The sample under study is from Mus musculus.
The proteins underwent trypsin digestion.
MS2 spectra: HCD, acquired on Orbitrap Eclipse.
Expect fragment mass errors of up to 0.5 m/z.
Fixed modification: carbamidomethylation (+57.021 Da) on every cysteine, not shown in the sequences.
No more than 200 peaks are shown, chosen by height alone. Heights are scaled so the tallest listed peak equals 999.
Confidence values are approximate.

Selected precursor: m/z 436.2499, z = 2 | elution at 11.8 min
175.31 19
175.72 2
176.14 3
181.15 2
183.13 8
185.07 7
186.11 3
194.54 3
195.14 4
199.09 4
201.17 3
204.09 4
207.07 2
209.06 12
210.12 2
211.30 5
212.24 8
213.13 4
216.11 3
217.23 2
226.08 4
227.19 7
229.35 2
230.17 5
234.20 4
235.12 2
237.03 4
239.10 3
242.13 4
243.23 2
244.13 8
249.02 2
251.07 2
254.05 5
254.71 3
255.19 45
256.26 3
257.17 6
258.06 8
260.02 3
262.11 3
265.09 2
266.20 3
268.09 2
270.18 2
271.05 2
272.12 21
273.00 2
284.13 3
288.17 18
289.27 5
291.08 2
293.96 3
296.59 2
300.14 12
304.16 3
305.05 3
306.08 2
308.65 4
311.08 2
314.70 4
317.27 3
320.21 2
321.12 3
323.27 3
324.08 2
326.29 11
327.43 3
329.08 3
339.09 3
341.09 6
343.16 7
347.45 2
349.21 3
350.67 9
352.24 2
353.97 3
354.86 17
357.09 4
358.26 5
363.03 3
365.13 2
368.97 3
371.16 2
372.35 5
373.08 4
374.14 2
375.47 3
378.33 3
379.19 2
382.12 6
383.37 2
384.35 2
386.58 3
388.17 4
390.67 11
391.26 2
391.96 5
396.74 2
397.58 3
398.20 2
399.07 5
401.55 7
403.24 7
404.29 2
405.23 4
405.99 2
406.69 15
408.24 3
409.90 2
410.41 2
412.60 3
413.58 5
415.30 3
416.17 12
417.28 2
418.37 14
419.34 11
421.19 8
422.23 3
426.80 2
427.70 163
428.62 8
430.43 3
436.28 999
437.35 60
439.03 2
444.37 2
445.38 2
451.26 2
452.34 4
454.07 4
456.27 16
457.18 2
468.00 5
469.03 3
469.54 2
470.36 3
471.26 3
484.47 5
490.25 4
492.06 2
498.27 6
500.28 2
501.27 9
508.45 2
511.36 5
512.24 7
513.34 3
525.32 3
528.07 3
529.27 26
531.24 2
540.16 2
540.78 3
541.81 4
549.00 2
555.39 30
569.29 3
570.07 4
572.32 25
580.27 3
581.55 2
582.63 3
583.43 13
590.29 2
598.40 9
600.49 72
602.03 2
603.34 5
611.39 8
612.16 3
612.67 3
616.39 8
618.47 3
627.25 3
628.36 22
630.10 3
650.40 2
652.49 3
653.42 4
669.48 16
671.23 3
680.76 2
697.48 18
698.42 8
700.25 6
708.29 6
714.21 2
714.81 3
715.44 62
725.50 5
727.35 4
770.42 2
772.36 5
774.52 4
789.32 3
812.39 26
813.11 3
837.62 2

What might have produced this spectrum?
RCVLAPR, 99%

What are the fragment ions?
  175.31 y1
  255.19 y2-NH3
  272.12 y2
  300.14 b2-NH3
  343.16 y3
  416.17 b3
  417.28 b3+i
  427.70 precursor-H2O²⁺
  456.27 y4
  457.18 y4+i
  529.27 b4
  555.39 y5
  572.32 a5
  583.43 b5-NH3
  600.49 b5
  669.48 a6
  697.48 b6
  698.42 b6+i
  715.44 y6

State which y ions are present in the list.
y1, y2, y3, y4, y5 and y6.

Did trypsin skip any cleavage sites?
Missed after R1; count 1.

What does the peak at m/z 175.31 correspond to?
Peak m/z 175.31 -> y1: the last residue (R), charge 1+.